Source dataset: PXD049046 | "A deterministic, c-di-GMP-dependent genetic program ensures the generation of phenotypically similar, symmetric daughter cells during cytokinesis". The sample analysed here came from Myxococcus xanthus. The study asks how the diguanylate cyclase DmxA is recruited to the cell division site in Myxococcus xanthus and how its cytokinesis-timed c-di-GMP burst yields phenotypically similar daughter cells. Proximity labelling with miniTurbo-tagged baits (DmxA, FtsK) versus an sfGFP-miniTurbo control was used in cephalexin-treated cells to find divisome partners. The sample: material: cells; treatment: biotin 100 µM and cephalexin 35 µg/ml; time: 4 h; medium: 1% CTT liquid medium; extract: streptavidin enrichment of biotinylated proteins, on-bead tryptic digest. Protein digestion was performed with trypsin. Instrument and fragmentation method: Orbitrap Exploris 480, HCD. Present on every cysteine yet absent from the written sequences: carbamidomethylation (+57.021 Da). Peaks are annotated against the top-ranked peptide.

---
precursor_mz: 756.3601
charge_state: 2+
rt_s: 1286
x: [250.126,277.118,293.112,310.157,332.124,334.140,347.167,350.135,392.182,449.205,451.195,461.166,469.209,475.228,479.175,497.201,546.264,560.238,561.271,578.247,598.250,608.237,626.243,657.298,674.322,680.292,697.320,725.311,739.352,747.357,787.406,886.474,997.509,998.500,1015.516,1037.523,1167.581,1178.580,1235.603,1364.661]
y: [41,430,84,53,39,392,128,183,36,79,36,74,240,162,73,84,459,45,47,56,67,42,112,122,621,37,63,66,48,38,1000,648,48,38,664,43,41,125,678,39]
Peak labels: 347.167 (y3 +DGR) | 475.228 (y4 +Q) | 546.264 (y5 +A) | 674.322 (y6 +Q) | 787.406 (y7 +L) | 886.474 (y8 +V) | 1015.516 (y9 +E) | 1178.580 (y10 +Y) | 1235.603 (y11 +G) | 277.118 (b2 +FE) | 334.140 (b3 +G) | 497.201 (b4 +Y) | 626.243 (b5 +E) | 725.311 (b6 +V) | 657.298 (y6-NH3) | 997.509 (y9-H2O) | 998.500 (y9-NH3) | 608.237 (b5-H2O) | 469.209 (a4) | 598.250 (a5) | 697.320 (a6) | 747.357 (prec-H2O++) | 293.112 (internal YE) | 332.124 (internal EGY-H2O) | 350.135 (internal EGY) | 392.182 (internal YEV) | 449.205 (internal GYEV) | 479.175 (internal EGYE)
First choice: FEGYEVLQAQDGR [confident, 99%]
PTMs: none | Calculated monoisotopic mass: 1510.7052 Da | Mass error: +0.3 ppm | Cleavages seen: 9 of 12 | Observed mass: 1510.706 Da | Residues the ladder does not order: F1-E2, D11-R13